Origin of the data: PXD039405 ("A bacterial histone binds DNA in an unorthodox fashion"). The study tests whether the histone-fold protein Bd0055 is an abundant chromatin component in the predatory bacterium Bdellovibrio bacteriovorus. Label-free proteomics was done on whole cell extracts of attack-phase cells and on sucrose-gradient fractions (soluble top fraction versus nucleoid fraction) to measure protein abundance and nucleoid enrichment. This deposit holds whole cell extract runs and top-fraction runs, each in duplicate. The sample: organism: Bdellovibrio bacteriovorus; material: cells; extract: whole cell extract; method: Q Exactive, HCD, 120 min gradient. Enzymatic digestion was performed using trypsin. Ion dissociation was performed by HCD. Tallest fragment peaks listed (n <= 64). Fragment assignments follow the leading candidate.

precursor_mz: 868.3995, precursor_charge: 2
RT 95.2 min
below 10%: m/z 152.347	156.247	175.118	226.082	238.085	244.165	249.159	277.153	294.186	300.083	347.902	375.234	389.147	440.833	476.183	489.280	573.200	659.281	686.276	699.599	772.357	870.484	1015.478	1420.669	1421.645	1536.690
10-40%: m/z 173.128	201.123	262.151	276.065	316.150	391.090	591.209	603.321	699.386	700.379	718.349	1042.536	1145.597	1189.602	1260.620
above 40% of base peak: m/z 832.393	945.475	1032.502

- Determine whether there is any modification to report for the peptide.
  The answer is yes: carbamidomethylation on C4.

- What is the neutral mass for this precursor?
  1734.784 Da; that is (m/z − 1.00728) times 2.

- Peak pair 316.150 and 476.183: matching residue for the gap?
  That is a gap of 160.033, so it matches cysteine (C) with carbamidomethylation (residue mass 160.031).

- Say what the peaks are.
  175.12 y1 +R, 262.15 y2 +S, 375.23 y3 +I, 489.28 y4 +N, 603.32 y5 +N, 718.35 y6 +D, 832.39 y7 +N, 945.48 y8 +L, 1032.50 y9 +S, 1145.60 y10 +L, 1260.62 y11 +D, 201.12 b2 +SL, 316.15 b3 +D, 476.18 b4 +C[+57.0215], 591.21 b5 +D, 1015.48 y9-NH3, 573.20 b5-H2O, 686.28 b6-H2O, 173.13 a2, 276.07 int DC[+57.0215], 389.15 int LDC[+57.0215], 391.09 int DC[+57.0215]D

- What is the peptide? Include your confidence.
  SLDC[+57.0215]DLSLNDNNISR (firm)

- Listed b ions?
  b2, b3, b4 and b5.

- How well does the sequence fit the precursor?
  theoretical_mz=868.3994; error=+0.1 ppm.